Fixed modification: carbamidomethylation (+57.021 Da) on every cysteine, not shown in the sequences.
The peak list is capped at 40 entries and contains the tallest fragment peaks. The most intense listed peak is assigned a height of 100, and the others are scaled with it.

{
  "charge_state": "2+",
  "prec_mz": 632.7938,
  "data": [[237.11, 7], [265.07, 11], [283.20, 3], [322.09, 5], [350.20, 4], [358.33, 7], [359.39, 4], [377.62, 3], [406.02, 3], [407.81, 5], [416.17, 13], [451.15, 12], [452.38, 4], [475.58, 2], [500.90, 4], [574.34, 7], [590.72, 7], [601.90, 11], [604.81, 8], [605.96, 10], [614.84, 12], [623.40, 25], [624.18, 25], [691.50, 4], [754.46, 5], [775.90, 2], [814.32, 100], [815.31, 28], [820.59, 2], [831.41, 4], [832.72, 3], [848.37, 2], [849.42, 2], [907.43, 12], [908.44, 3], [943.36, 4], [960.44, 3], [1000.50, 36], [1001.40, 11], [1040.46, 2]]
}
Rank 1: TYGEPE(+14.02)SAGPSR (90%)
Modified residues: methylation on E6
Molecular formula: C53H81N15O21
Mass error: -0.1 ppm
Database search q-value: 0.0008
Source protein: Emerin (EMD, P50402)
Measured neutral mass: 1263.573 Da
Ions assigned: 416.17 y4 | 574.34 y6 +SA | 814.32 y8 +PE(+14.02) | 407.81 y8^2+ | 943.36 y9 +E | 1000.50 y10 +G | 500.90 y10^2+ | 265.07 b2 +TY | 322.09 b3 +G | 451.15 b4 +E | 831.41 b8-H2O | 237.11 a2 | 815.31 y8 M+1 | 1001.40 y10 M+1

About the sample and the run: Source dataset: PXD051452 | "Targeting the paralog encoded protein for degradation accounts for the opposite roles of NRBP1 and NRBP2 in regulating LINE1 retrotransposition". Biological source: Homo sapiens. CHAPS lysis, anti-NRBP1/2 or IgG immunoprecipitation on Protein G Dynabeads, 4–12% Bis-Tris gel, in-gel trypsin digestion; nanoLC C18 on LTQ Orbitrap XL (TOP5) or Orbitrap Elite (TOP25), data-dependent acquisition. The sample: strain: MCF-7; material: cells; extract: immunoprecipitate, in-gel trypsin digest. Enzyme used for proteolysis: trypsin. Fragments were measured at unit resolution, so match them within 0.5 m/z.